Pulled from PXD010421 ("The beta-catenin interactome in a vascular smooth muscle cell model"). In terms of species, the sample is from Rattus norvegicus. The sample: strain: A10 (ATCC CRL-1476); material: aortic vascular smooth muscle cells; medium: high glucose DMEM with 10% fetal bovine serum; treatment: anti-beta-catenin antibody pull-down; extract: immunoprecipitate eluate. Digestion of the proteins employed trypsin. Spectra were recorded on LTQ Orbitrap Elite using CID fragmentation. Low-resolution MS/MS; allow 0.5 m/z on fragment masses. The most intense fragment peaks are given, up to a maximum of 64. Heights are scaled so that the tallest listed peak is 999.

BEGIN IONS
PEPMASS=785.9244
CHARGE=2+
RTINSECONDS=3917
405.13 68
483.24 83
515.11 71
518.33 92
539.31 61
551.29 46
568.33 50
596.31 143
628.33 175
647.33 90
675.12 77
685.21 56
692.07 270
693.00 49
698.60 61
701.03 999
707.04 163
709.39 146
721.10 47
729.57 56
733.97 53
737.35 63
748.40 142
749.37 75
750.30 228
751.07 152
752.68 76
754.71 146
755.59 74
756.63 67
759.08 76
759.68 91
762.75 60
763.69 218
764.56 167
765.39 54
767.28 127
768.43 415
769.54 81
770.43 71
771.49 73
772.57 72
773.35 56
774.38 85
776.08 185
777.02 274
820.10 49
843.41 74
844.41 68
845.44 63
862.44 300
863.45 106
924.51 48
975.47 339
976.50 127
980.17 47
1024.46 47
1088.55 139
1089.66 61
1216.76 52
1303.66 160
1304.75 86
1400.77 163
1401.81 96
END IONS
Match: (cam)-IPSQLLNTELTER, 90%
Modifications: carbamidomethylation on the N-terminus | Error: -1.3 ppm | Share of listed intensity explained: 51% | Neutral mass: 1569.834 Da
Peak assignments:
m/z 701.03: y12 2+
m/z 975.47: y8
m/z 862.44: y7
m/z 777.02: precursor-H2O 2+
m/z 692.07: y12-H2O 2+
m/z 1400.77: y12
m/z 1303.66: y11
m/z 709.39: b6
m/z 596.31: b5
m/z 748.40: y6
m/z 1088.55: y9
m/z 976.50: y8 isotope
m/z 863.45: y7 isotope
m/z 1401.81: y12 isotope
m/z 518.33: y4
m/z 647.33: y5
m/z 1304.75: y11 isotope
m/z 483.24: b4
m/z 749.37: y6 isotope
m/z 405.13: y3
m/z 1089.66: y9 isotope
m/z 1216.76: y10
m/z 568.33: a5
m/z 924.51: b8